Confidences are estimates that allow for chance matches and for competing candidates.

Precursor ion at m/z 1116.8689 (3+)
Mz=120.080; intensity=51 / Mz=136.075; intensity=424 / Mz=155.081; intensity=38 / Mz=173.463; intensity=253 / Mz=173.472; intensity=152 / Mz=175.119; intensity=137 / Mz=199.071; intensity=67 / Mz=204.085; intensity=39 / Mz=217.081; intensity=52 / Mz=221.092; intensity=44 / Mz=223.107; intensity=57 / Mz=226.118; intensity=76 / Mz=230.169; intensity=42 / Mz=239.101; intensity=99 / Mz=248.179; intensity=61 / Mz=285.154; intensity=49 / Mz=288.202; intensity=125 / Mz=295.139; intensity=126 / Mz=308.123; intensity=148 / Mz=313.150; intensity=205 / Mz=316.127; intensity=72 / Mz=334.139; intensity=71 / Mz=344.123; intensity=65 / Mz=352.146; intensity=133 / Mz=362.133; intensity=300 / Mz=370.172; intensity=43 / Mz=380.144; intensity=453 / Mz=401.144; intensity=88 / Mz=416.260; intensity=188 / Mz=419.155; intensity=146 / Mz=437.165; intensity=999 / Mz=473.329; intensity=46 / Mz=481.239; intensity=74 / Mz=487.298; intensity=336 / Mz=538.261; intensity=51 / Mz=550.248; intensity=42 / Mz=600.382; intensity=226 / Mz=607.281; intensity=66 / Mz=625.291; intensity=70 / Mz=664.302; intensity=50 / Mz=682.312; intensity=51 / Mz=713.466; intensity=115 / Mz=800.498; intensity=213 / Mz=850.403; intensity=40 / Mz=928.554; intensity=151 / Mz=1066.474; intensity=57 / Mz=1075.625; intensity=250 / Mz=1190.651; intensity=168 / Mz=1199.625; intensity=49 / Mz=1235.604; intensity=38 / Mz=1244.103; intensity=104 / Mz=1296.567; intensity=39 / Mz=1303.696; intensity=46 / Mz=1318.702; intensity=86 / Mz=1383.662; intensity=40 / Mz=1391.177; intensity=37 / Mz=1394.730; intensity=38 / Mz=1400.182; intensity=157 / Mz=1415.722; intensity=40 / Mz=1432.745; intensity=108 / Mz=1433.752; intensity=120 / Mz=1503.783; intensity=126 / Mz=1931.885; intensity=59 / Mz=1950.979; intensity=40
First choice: [Acetyl]-SSYGLPGASPAGSGPATDTEANQDFQSLLAQLR
Probability correct: 0.99
Modified residues: acetylation on the N-terminus | Elemental formula: C143H222N40O53 | Theoretical neutral mass: 3347.5906 Da | Bonds covered: 18 of 32 | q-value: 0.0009 | Protein match: EDC4-like protein pdc1 beta-propeller domain-containing protein (CTHT_0007720, G0RYS4) | Taxon: Chaetomium thermophilum | Neutral mass: 3347.585 Da
Fragment ions: {"imm(F)": 120.080, "imm(Y)": 136.075, "internal PG": 155.081, "y1+": 175.119, "b2-H2O+": 199.071, "b2+": 217.081, "internal YG": 221.092, "internal PGA": 226.118, "y2+": 288.202, "internal SYG": 308.123, "internal PGAS": 313.150, "a3+": 352.146, "b3-H2O+": 362.133, "internal PAGSG": 370.172, "b3+": 380.144, "y3+": 416.260, "b4-H2O+": 419.155, "b4+": 437.165, "internal PGASPA": 481.239, "y4+": 487.298, "b5+": 550.248, "y5+": 600.382, "y6+": 713.466, "y7+": 800.498, "y8+": 928.554, "y9+": 1075.625, "y10+": 1190.651, "y24-NH3++": 1235.604, "y24++": 1244.103, "y11+": 1318.702, "y28-H2O++": 1391.177, "y28++": 1400.182, "y12-NH3+": 1415.722, "y12+": 1432.745, "y12+ iso1": 1433.752, "y13+": 1503.783}

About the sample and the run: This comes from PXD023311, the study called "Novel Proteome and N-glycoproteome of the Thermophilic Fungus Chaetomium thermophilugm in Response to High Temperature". This one is from Thermochaetoides thermophila. Sample details: strain: CGMCC 3.17990; material: mycelium; medium: CCM medium; time: 3 days growth; temperature: 30, 50 and 55 °C mixed in one TMT set; fraction: 16. Enzymatic digestion was performed using trypsin. Instrument and fragmentation method: Q Exactive Plus, HCD.